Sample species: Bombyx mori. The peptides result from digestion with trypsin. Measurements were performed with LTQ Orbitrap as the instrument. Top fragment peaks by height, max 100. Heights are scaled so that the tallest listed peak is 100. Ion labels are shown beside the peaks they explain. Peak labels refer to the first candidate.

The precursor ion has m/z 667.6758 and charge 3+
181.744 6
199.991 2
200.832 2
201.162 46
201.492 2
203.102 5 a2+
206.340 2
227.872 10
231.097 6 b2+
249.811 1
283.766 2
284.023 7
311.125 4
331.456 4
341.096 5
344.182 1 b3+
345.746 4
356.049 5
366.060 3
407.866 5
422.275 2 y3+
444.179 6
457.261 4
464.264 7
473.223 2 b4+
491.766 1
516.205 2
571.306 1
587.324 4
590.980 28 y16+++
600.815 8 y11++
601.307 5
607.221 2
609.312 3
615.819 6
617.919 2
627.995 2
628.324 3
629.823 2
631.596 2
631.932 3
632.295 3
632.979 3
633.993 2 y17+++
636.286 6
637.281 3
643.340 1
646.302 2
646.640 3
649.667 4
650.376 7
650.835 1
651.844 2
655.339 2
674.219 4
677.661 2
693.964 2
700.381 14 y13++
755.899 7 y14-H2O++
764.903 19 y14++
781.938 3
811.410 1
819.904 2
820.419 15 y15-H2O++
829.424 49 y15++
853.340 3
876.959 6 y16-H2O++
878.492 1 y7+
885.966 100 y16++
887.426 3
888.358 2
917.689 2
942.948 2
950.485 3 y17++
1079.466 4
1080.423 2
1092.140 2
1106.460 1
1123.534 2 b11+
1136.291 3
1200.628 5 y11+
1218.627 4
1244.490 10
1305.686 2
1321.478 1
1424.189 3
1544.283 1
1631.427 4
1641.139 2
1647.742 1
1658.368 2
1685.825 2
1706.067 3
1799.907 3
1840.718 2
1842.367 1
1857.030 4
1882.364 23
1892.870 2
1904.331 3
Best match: TEIEEAKPN[Ammonia-loss]GALDEVFKK
Confidence: leaning